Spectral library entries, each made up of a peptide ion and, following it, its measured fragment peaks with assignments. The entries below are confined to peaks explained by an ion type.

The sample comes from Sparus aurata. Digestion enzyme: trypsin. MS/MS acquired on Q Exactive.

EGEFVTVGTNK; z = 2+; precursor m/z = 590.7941
<pre>
- 84.045	22 immonium E-H2O
- 84.081	19 immonium K-NH3
- 87.055	5 immonium N
- 102.055	30 a1
- 120.080	100 immonium F
- 129.102	27 y1-H2O
- 130.086	12 y1-NH3
- 147.112	18 y1
- 159.076	7 a2
- 169.060	14 b2-H2O
- 173.128	8 int VT-CO
- 187.070	12 b2
- 201.122	9 int VT
- 258.144	6 int TVG
- 261.155	13 y2
- 277.117	5 int EF
- 298.102	19 b3-H2O
- 316.112	13 b3
- 362.201	6 y3
- 401.213	6 y4-H2O
- 419.223	27 y4
- 445.170	12 b4-H2O
- 518.291	13 y5
- 619.338	42 y6
- 718.406	17 y7
- 865.473	9 y8
</pre>
Estimated probability: 99%

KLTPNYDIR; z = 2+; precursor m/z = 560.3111
<pre>
- 84.081	79 immonium K-NH3
- 86.097	100 immonium L/I
- 87.055	6 immonium N
- 88.039	7 immonium D
- 101.107	10 a1
- 112.087	6 immonium R-NH3
- 136.075	30 immonium Y
- 175.118	31 y1
- 242.185	6 b2
- 288.202	43 y2
- 343.232	7 b3
- 490.190	6 int PNYD
- 717.389	9 b6
- 777.386	27 y6
- 832.419	8 b7
- 878.431	20 y7
- 991.515	12 y8
</pre>
Estimated probability: 99%

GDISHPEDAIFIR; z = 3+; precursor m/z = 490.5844
<pre>
- 102.055	8 immonium E
- 110.071	65 immonium H
- 120.080	66 immonium F
- 145.060	21 a2
- 173.055	19 b2
- 175.118	33 y1
- 288.201	15 y2
- 338.180	11 int ISH
- 435.269	69 y3
- 480.755	10 y8++
- 510.228	8 b5
- 540.282	9 y9-H2O++
- 548.352	20 y4
- 549.288	10 y9++
- 592.802	8 y10++
- 619.389	18 y5
- 649.345	9 y11++
- 734.415	16 y6
- 851.347	8 b8
- 863.458	9 y7
- 922.384	12 b9
- 960.509	100 y8
</pre>
Estimated probability: 99%

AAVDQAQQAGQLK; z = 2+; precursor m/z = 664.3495
<pre>
- 101.071	57 immonium Q
- 115.086	72 a2
- 129.102	90 y1-H2O
- 130.086	24 y1-NH3
- 143.081	92 b2
- 147.112	78 y1
- 171.112	20 int AV
- 187.107	16 int VD-CO
- 215.102	25 int VD
- 242.149	35 b3
- 244.092	46 int DQ
- 257.123	22 int QQ
- 260.197	48 y2
- 315.129	16 int DQA
- 343.159	20 int VDQ
- 357.176	23 b4
- 445.275	62 y4
- 485.234	26 b5
- 516.313	74 y5
- 627.339	15 y6-NH3
- 644.369	48 y6
- 755.399	40 y7-NH3
- 772.429	56 y7
- 826.437	18 y8-NH3
- 843.463	99 y8
- 954.501	21 y9-NH3
- 971.518	32 y9
- 1069.517	23 y10-NH3
- 1086.550	100 y10
</pre>
Estimated probability: 99%